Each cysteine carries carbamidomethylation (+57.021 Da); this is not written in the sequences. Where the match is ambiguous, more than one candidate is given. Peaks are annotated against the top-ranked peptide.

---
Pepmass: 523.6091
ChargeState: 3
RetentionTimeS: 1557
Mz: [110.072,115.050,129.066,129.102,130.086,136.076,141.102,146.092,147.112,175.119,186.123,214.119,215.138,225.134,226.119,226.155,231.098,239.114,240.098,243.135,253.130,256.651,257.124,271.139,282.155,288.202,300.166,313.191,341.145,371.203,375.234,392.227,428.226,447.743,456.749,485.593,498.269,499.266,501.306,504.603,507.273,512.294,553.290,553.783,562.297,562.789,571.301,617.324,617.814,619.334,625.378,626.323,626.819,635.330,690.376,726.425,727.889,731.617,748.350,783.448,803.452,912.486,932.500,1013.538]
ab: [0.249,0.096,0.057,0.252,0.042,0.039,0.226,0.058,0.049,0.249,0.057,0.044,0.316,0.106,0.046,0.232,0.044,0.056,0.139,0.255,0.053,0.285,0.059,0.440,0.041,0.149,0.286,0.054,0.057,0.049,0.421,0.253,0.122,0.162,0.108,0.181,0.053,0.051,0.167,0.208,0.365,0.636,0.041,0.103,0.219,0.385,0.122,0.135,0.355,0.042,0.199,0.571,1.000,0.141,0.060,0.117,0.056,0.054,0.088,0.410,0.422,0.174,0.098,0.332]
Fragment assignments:
175.119 → y1
288.202 → y2
375.234 → y3
512.294 → y4
256.651 → y4^2
625.378 → y5
313.191 → y5^2
726.425 → y6
783.448 → y7
392.227 → y7^2
912.486 → y8
456.749 → y8^2
1013.538 → y9
507.273 → y9^2
571.301 → y10^2
635.330 → y11^2
504.603 → y12^3
300.166 → b2
428.226 → b3
447.743 → y8-H2O^2
498.269 → y9-H2O^2
562.297 → y10-H2O^2
562.789 → y10-NH3^2
626.323 → y11-H2O^2
626.819 → y11-NH3^2
282.155 → b2-H2O
215.138 → internal TL
231.098 → internal TE
257.124 → internal QQ
371.203 → internal K[+114.0429]Q
499.266 → internal K[+114.0429]QQ
110.072 → immonium H
Best match: GK[+114.0429]QQTEGTLHSLR
Estimated confidence: 99%
Formula: C64H109N23O23
Monoisotopic mass: 1567.8067 Da
Bond coverage: 12 of 12
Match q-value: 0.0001
Species: Mus musculus
Order taken from the database: none

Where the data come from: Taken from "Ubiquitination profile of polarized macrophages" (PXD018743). The sample derives from Mus musculus. Sample conditions: material: macrophages; treatment: vehicle (PBS); extract: K-ε-GG ubiquitin remnant peptide enrichment. The protease here was trypsin. Instrument = Q Exactive; fragmentation = HCD.